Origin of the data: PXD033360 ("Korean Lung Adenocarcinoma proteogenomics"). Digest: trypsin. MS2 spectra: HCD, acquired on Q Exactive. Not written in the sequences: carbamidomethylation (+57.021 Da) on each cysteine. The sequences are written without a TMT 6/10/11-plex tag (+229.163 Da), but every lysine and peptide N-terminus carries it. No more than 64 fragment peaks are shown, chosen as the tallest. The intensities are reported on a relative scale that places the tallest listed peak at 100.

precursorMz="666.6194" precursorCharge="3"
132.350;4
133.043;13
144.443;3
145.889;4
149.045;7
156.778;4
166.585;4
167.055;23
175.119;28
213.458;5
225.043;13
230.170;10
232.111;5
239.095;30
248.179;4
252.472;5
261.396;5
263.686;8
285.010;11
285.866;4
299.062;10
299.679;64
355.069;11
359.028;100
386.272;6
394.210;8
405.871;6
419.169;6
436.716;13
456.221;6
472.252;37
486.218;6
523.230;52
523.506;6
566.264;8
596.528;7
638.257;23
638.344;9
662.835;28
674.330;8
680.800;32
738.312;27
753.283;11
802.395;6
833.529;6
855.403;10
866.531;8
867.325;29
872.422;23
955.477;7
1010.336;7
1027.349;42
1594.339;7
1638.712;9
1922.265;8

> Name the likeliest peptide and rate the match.
RPDGCGVCGGDDSTCR
Probability correct: 99%

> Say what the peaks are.
  133.04 immonium C(cam)
  175.12 y1
  230.17 cleaved tag
  299.68 b3^2
  386.27 b1
  419.17 y3-NH3
  436.72 b6^2
  523.23 y4
  566.26 b8^2
  638.26 y5
  638.34 b4-NH3
  680.80 b11^2
  738.31 b12^2
  753.28 y6
  855.40 b6-NH3
  867.33 y8
  872.42 b6
  1010.34 y9-NH3
  1027.35 y9

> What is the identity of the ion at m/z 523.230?
The annotation at m/z 523.230 is y4, which stands for the last 4 residues (STCR), charge 1+.

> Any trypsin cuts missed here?
No, none.